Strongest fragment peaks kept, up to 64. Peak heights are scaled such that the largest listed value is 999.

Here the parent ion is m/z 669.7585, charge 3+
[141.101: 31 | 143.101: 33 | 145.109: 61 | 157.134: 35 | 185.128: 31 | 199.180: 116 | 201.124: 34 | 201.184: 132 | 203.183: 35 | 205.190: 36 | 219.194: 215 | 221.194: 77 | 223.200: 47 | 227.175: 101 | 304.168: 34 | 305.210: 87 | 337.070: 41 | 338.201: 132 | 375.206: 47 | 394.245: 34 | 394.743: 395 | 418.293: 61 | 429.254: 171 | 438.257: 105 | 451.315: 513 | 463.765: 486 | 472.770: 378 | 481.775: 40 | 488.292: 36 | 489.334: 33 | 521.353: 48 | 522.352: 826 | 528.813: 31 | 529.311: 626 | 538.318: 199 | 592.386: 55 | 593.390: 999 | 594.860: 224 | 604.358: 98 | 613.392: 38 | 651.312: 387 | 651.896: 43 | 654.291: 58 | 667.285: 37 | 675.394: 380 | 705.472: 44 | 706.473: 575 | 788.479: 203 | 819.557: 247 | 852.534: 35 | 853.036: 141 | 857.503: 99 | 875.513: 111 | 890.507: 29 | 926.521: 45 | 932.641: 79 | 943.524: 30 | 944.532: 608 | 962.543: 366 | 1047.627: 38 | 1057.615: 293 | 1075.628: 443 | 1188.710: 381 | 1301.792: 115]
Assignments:
y(1): 451.315
y(2): 522.352
y(3): 593.390
y(4): 706.473
y(5): 819.557
y(6): 932.641
b(1): 418.293
b(2): 489.334
b(3): 604.358
b(4): 675.394
b(5): 788.479
b(6): 875.513
b(7): 962.543
b(8): 1075.628
b(9): 1188.710
b(10): 1301.792
b(6)-H2O: 857.503
b(7)-H2O: 944.532
b(8)-H2O: 1057.615
a(8): 1047.627
int. AL-CO: 157.134
int. AL: 185.128
int. LL-CO: 199.180
int. LS: 201.124
int. LL: 227.175
tag ion: 305.210
First choice: [+304.2054]-LADALSSLLLIAAK[+304.2054] (0.99)
Mods: an iTRAQ 8-plex tag on the N-terminus and an iTRAQ 8-plex tag on K14
Precursor error: -3.2 ppm
Matched intensity: 60%
From protein: Uncharacterized protein (PHATR_44169, B5Y5K2)
Taxon: Phaeodactylum tricornutum
Observed mass: 2006.254 Da

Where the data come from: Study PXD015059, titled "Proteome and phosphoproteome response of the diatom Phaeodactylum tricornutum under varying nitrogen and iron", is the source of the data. The sample analysed here came from Phaeodactylum tricornutum. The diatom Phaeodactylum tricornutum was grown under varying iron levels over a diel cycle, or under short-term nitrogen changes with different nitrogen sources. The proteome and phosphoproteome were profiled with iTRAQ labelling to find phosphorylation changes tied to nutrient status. The sample: material: cells. The protease used was trypsin. MS instrument: LTQ Orbitrap Velos.